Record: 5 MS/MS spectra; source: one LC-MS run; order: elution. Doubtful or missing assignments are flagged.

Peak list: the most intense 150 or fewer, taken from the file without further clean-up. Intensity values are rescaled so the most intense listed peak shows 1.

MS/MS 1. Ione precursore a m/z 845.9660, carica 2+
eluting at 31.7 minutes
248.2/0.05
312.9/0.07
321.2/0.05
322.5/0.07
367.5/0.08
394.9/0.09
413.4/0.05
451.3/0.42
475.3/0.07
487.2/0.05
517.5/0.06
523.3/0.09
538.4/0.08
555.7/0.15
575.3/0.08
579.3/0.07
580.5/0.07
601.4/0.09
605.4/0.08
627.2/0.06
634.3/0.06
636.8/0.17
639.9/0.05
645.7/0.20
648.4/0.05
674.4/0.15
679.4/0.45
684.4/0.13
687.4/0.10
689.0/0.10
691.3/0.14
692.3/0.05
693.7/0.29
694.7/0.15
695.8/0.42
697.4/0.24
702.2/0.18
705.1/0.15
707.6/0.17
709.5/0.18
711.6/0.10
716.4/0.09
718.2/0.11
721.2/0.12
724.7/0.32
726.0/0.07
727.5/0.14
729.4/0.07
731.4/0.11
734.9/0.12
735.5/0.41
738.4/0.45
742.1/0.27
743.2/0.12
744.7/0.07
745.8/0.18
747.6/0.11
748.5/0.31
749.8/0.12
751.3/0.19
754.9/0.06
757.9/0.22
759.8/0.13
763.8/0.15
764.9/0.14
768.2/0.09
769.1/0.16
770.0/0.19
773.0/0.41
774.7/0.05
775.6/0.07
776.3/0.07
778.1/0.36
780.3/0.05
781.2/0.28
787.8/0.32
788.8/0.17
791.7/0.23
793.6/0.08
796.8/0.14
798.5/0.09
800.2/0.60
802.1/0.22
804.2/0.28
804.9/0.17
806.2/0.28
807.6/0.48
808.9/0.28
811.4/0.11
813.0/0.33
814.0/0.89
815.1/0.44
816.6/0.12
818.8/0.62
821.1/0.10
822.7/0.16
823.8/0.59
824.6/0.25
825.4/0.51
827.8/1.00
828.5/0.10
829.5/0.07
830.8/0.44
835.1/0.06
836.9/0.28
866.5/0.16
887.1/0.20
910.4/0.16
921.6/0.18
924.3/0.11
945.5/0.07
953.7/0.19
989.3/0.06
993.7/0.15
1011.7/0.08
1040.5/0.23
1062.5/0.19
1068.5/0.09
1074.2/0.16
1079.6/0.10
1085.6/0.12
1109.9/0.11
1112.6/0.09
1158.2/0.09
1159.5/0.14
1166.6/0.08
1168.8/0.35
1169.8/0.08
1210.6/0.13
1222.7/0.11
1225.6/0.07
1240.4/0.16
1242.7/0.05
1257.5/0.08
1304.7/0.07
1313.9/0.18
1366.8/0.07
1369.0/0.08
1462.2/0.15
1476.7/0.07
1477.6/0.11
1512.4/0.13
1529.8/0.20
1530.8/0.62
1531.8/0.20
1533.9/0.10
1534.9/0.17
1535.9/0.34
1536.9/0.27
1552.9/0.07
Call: [TMTpro]-W[Dioxidation]GASTATTQK[TMTpro]
Posterior probability: 40%
Other possibilities: another sequence or form (60%)
Peak annotations: 451.3 (y1), 523.3 (b1), 579.3 (y2), 580.5 (b2), 738.4 (b4), 836.9 (p-18(2+)), 910.4 (b6), 953.7 (y6), 1040.5 (y7), 1112.6 (b8), 1168.8 (y9), 1169.8 (y9 13C)

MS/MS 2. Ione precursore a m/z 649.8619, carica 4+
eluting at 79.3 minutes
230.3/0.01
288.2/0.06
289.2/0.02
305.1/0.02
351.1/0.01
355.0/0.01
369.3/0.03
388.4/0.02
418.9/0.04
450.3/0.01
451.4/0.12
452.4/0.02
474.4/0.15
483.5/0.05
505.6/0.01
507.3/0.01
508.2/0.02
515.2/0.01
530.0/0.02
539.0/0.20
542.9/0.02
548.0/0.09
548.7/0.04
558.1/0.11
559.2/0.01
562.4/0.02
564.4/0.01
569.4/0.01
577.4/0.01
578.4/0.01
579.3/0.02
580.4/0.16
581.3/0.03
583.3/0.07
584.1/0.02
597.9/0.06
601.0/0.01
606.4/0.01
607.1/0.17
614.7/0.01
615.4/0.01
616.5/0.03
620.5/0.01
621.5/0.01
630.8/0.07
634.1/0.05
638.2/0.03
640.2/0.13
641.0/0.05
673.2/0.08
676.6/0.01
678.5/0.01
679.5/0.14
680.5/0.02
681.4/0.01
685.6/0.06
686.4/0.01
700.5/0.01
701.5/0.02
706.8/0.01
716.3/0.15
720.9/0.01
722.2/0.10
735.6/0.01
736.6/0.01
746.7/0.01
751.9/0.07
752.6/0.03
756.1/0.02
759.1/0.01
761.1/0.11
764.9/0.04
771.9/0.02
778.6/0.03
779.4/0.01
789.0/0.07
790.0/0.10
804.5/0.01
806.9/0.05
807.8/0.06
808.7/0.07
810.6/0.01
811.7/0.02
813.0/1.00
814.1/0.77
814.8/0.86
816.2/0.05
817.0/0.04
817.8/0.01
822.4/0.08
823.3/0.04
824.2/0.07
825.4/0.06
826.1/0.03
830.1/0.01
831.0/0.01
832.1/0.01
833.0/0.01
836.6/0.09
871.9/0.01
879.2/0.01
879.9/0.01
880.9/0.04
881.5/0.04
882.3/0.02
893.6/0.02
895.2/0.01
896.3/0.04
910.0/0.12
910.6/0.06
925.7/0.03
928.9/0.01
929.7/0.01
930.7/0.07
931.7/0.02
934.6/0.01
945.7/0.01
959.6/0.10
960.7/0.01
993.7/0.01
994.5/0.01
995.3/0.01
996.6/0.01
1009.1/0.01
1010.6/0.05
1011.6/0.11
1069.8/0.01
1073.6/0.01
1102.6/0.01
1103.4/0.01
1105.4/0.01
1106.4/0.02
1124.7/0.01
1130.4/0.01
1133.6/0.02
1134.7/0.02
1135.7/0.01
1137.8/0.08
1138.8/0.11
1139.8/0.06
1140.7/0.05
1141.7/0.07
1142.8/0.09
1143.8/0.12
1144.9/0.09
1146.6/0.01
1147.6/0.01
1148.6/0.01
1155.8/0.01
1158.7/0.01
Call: not identified

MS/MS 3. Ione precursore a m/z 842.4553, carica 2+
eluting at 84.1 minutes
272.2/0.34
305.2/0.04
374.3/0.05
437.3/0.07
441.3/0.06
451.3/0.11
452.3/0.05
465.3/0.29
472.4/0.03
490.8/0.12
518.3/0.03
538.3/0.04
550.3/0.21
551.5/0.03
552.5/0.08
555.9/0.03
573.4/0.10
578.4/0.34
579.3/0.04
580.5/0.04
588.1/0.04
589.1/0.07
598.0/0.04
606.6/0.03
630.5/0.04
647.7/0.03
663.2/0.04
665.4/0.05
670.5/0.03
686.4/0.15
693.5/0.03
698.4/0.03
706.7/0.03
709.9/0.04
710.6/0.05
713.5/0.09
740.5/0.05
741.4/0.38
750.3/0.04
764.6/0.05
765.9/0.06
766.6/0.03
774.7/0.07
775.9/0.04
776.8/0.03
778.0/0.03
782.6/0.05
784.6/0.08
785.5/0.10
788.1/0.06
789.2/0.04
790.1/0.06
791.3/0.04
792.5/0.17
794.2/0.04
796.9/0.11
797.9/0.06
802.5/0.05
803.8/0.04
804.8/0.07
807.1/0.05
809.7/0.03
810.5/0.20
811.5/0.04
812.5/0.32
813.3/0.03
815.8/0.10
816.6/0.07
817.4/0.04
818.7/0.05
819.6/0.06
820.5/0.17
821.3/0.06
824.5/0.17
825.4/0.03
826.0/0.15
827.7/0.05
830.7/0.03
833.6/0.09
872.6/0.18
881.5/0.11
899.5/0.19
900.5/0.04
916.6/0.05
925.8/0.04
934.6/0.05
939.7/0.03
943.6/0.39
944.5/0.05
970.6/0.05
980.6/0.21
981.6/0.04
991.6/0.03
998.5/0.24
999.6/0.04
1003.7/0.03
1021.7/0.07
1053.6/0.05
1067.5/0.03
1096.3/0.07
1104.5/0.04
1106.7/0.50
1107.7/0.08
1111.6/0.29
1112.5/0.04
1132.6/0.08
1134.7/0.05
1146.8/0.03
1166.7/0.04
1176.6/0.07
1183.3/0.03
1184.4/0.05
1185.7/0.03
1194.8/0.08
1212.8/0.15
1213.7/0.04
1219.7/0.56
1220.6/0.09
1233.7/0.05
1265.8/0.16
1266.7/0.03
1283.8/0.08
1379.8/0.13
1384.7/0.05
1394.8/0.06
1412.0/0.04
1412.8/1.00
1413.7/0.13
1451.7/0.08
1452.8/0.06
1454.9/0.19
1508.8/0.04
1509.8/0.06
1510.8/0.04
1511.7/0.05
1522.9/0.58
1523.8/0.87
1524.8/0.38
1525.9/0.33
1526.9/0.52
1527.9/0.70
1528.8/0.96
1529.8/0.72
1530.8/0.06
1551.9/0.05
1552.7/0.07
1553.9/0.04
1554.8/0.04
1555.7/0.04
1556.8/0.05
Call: [TMTpro]-C[Carbamidomethyl]LYASVLTAQ[Deamidated]PR
Posterior probability: 99%
Protein match: Elongation factor 2 (EEF2, P13639)
Peak annotations: 272.2 (y2), 437.3 (a1), 465.3 (b1), 550.3 (a2), 573.4 (y5), 578.4 (b2), 579.3 (b2 13C), 686.4 (y6), 713.5 (a3), 741.4 (b3), 785.5 (y7), 812.5 (b4), 813.3 (b4 13C), 833.6 (p-18(2+)), 872.6 (y8), 881.5 (b5-18), 899.5 (b5), 900.5 (b5 13C), 943.6 (y9), 944.5 (y9 13C), 970.6 (a6), 980.6 (b6-18), 981.6 (b6-18 13C), 998.5 (b6), 999.6 (b6 13C), 1106.7 (y10), 1107.7 (y10 13C), 1111.6 (b7), 1112.5 (b7 13C), 1194.8 (b8-18), 1212.8 (b8), 1213.7 (b8 13C), 1219.7 (y11), 1220.6 (y11 13C), 1265.8 (b9-18), 1266.7 (b9-18 13C), 1283.8 (b9), 1394.8 (b10-18), 1412.8 (b10), 1413.7 (b10 13C), 1509.8 (b11), 1510.8 (b11 13C)

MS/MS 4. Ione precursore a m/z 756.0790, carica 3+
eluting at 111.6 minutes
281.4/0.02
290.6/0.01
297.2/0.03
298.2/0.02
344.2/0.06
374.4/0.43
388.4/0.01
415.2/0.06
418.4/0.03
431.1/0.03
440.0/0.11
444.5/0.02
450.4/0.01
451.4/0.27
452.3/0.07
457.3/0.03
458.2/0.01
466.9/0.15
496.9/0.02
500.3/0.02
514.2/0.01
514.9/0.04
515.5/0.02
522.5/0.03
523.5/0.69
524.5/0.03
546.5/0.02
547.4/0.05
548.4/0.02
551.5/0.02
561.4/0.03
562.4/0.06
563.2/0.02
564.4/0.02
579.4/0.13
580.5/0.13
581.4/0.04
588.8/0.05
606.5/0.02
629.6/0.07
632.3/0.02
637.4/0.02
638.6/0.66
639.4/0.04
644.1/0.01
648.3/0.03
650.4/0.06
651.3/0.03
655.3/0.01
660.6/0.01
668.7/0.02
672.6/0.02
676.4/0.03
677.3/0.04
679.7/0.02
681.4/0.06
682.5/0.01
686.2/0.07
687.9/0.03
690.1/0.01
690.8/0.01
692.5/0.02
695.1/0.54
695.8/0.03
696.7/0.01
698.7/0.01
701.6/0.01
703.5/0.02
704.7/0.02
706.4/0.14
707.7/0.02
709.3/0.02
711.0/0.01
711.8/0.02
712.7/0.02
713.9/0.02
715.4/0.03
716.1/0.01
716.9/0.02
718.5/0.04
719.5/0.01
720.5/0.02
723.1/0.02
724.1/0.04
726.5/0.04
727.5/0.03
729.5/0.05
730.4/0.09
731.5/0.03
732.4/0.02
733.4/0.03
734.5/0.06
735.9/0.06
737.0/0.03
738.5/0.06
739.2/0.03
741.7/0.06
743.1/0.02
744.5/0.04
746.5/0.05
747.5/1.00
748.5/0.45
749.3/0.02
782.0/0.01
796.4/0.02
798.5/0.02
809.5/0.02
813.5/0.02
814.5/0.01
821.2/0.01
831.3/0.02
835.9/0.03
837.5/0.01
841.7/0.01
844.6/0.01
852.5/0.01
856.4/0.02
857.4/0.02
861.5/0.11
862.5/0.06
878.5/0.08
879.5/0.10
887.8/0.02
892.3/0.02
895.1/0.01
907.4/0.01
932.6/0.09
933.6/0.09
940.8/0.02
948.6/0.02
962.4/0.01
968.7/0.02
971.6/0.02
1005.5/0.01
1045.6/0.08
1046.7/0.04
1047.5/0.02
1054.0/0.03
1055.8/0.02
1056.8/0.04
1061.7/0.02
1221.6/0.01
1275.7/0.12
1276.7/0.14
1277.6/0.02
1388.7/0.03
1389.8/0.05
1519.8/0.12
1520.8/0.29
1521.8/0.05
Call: [TMTpro]-LEQ[Deamidated]GQAIDDLMPAQK[TMTpro]
Posterior probability: 80%
Other possibilities: [TMTpro]-LEQGQ[Deamidated]AIDDLMPAQK[TMTpro] (20%)
Protein match: Creatine kinase B-type (CKB, P12277)
Peak annotations for the leading candidate: 374.4 (y4(2+)), 418.4 (b1), 440.0 (y5(2+)), 451.4 (y1), 452.3 (y1 13C), 466.9 (b6(2+)), 523.5 (b7(2+)), 547.4 (b2), 548.4 (b2 13C), 561.4 (y2-18), 562.4 (y2-17), 563.2 (y2-17 13C), 579.4 (y2), 638.6 (b9(2+)), 650.4 (y3), 651.3 (y3 13C), 676.4 (b3), 695.1 (b10(2+)), 703.5 (y10(2+)), 715.4 (b4-18), 729.5 (y4-18), 730.4 (y4-17), 731.5 (y4-17 13C), 733.4 (b4), 747.5 (y4), 748.5 (y4 13C), 861.5 (b5), 862.5 (b5 13C), 878.5 (y5), 932.6 (b6), 1045.6 (b7), 1046.7 (b7 13C), 1275.7 (b9), 1388.7 (b10), 1519.8 (b11)

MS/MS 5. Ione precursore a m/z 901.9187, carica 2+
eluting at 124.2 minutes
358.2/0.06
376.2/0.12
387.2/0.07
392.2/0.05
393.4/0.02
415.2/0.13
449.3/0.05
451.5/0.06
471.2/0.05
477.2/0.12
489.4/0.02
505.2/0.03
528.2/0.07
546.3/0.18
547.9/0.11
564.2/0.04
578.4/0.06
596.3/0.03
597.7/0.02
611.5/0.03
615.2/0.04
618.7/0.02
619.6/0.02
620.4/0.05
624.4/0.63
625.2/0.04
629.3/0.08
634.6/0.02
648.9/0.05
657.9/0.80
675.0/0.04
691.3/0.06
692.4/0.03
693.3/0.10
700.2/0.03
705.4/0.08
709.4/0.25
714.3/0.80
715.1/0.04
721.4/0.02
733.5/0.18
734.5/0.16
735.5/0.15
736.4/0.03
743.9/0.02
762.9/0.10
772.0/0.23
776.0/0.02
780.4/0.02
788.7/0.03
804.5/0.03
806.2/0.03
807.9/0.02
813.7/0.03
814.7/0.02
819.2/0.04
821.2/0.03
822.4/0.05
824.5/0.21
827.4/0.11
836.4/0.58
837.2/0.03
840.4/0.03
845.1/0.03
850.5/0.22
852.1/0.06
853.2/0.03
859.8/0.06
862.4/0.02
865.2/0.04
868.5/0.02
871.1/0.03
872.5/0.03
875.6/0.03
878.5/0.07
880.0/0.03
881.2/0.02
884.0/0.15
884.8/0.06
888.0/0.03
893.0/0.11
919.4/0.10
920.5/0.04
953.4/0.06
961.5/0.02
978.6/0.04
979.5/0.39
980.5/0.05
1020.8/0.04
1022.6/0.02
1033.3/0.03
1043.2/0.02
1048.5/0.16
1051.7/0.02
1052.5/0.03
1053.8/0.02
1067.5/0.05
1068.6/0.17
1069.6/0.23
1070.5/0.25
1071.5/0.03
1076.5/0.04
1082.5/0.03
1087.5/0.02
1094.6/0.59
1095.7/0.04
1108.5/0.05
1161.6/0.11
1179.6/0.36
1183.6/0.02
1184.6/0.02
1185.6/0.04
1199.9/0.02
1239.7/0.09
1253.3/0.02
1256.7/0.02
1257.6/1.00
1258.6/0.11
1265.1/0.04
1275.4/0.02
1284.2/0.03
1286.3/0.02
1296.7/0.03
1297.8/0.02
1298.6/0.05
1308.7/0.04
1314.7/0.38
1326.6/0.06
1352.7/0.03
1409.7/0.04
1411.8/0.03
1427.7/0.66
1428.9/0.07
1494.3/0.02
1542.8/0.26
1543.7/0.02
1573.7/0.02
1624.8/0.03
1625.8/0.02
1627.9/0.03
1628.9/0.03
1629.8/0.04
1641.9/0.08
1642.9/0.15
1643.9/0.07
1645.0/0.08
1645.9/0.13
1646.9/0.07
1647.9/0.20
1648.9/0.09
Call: [TMTpro]-GDFPEEDYGLDEI
Posterior probability: 99%
Protein match: Tubulin-folding cofactor B (TBCB, Q99426)
Peak annotations: 358.2 (y3-18), 376.2 (y3), 449.3 (a2), 477.2 (b2), 489.4 (y4), 546.3 (y5), 596.3 (a3), 624.4 (b3), 625.2 (b3 13C), 709.4 (y6), 721.4 (b4), 824.5 (y7), 850.5 (b5), 893.0 (p-18(2+)), 953.4 (y8), 961.5 (b6-18), 979.5 (b6), 980.5 (b6 13C), 1076.5 (b7-18), 1082.5 (y9), 1094.6 (b7), 1095.7 (b7 13C), 1161.6 (y10-18), 1179.6 (y10), 1239.7 (b8-18), 1257.6 (b8), 1258.6 (b8 13C), 1296.7 (b9-18), 1297.8 (b9-18 13C), 1308.7 (y11-18), 1314.7 (b9), 1326.6 (y11), 1409.7 (b10-18), 1427.7 (b10), 1428.9 (b10 13C), 1542.8 (b11), 1543.7 (b11 13C)

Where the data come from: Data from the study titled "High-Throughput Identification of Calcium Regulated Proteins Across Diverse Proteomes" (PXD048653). Biological source: Homo sapiens. Recorded for this sample: strain: HEK293T; material: cell lysate, soluble fraction after heating; treatment: thermal gradient 42-62 °C (PISA); fraction: 2. Enzymatic digestion was performed using trypsin. Setup: Orbitrap Eclipse, CID. The fragment scans are low resolution (about ±0.5 m/z).